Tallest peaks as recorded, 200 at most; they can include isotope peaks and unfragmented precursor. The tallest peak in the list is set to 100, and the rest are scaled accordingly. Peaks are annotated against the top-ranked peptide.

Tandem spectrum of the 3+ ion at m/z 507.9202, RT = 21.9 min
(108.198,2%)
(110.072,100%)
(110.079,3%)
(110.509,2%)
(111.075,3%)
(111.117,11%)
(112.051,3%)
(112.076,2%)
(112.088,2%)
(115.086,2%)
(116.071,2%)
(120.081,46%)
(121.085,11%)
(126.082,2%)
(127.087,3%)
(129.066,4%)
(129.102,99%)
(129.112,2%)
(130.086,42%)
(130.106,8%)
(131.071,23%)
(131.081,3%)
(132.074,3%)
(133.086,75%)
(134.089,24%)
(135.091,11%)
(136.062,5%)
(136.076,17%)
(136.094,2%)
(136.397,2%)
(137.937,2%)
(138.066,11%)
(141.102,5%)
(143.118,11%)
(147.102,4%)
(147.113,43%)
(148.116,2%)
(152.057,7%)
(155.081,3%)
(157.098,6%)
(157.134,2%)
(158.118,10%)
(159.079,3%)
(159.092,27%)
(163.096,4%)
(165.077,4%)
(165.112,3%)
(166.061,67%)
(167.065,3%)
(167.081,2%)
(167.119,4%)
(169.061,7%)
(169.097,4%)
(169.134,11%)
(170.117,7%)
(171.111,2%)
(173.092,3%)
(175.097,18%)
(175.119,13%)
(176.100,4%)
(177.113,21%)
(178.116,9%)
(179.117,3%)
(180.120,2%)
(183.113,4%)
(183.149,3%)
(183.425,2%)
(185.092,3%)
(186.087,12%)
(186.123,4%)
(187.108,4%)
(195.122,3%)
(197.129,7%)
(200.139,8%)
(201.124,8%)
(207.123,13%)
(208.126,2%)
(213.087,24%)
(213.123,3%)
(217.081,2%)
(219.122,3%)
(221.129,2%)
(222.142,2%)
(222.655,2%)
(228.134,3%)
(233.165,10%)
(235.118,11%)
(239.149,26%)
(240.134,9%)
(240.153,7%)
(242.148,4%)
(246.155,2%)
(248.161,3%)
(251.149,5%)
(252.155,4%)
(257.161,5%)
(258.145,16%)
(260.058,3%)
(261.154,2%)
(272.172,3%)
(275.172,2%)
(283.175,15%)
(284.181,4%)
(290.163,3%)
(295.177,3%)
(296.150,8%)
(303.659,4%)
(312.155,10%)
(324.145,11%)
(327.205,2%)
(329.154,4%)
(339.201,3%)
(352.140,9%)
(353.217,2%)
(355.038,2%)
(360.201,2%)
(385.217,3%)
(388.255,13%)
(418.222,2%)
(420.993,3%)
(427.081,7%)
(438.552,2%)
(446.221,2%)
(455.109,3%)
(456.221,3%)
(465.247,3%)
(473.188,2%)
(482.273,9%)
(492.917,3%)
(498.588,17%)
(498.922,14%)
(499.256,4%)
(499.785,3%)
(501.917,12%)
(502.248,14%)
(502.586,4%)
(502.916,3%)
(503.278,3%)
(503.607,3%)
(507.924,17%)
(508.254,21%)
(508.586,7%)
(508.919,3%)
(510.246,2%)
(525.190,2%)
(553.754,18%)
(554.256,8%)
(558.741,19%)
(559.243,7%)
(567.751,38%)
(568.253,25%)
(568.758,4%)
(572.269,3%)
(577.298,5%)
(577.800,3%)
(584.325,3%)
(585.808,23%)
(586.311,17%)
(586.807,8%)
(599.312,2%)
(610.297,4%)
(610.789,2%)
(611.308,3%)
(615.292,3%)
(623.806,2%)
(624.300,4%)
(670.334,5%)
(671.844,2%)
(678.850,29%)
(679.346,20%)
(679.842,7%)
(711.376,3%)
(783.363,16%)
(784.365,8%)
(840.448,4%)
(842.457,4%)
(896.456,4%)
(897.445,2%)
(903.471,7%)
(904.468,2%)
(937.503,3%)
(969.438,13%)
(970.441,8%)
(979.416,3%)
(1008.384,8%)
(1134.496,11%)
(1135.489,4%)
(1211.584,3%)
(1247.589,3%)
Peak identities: y1 (147.11) | y2 (275.17) | y3 (388.26) | y4 (503.28) | y7 (842.46) | y8^2 (499.79) | y10^2 (585.81) | y11^2 (678.85) | b1 (166.06) | b2 (352.14) | b9 (1134.50) | b9^2 (567.75) | b10 (1247.59) | y1-H2O (129.10) | y1-NH3 (130.09) | y2-H2O (257.16) | y2-NH3 (258.15) | y5-NH3 (615.29) | y10-NH3^2 (577.30) | y11-NH3^2 (670.33) | b9-H2O^2 (558.74) | a1 (138.07) | a2 (324.15) | precursor-H2O^3 (501.92) | precursor-NH3^3 (502.25) | internal GDR (329.15) | internal DRPL (482.27) | Imm-H (110.07) | Imm-R-NH3 (112.09) | Imm-R (129.11) | Imm-W (159.09) | Imm-H iso1 (111.08) | y1-H2O iso1 (130.11) | y1 iso1 (148.12) | b1 iso1 (167.07) | precursor-NH3^3 iso1 (502.59) | precursor-NH3^3 iso2 (502.92) | b9-H2O^2 iso1 (559.24) | b9^2 iso1 (568.25) | b9^2 iso2 (568.76) | y10-NH3^2 iso1 (577.80) | y10^2 iso1 (586.31) | y11^2 iso1 (679.35) | y11^2 iso2 (679.84) | b9 iso1 (1135.49)
Assignment: [+27.9949]-HWGDRPLEDLQK
Reliability: highly likely
Alternative assignments: -
Chemical formula: C67H100N20O21
Calculated monoisotopic mass: 1520.7372 Da
Matched intensity: 44%
Bonds covered: 8 of 11
Observed mass: 1520.739 Da

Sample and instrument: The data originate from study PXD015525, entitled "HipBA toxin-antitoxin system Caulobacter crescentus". Sample source (organism): Caulobacter vibrioides NA1000. The study examines three hipBA toxin-antitoxin modules in Caulobacter crescentus and their role in antibiotic persistence and phosphorylation of aminoacyl-tRNA synthetases. These runs are an initial phosphoproteome of unstressed wild-type NA1000 in exponential growth, analysed as strong cation exchange fractions enriched for phosphopeptides. The sample: strain: NA1000; material: cells; genotype: wild type; time: exponential phase; medium: PYE; extract: SCX fraction, IMAC phosphopeptide enrichment. Proteolytic enzyme: trypsin. These are HCD spectra acquired on Q Exactive.